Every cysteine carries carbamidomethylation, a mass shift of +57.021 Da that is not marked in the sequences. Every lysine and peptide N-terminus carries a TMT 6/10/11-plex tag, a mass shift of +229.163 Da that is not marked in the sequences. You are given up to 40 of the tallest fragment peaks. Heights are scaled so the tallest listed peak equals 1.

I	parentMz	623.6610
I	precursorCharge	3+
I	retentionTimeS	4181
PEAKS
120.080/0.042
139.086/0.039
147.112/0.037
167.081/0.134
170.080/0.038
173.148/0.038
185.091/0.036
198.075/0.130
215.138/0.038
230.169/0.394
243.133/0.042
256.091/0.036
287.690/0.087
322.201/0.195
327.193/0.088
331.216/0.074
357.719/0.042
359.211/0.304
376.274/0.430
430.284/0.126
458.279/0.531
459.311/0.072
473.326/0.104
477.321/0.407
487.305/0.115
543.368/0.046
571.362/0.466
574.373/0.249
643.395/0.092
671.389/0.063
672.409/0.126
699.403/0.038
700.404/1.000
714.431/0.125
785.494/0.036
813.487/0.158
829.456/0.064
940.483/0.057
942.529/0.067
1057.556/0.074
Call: EVIEIEDAS(+79.97)PTK
How sure: 0.99
Close rivals: none in contention
Modified residues: phosphorylation on S9
Chemical formula: C73[13C]8H136N15[15N]2O30P
Theoretical neutral mass: 1867.9586 Da
Mass error: +1.4 ppm
Share of listed intensity explained: 84%
Protein: Transcriptional regulator ATRX (ATRX, P46100)
Residues: 1519-1530
Order not fixed by the main ion series: A8-S9
Fragment assignments:
215.138  int. IE-28
230.169  tag ion
243.133  int. IE
287.690  y(3)^2
322.201  y(4)-98^2
331.216  a(1)
357.719  y(5)-98^2
359.211  b(1)
376.274  y(1)
430.284  a(2)
458.279  b(2)
459.311  y(2)-18
477.321  y(2)
543.368  a(3)
571.362  b(3)
574.373  y(3)
643.395  y(4)-98
672.409  a(4)
700.404  b(4)
714.431  y(5)-98
785.494  a(5)
813.487  b(5)
829.456  y(6)-98
942.529  b(6)
1057.556  b(7)

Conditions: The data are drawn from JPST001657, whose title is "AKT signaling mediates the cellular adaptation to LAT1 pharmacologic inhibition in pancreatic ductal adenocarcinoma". The specimen is from Homo sapiens. The sample was digested using trypsin. Acquisition instrument: Q Exactive.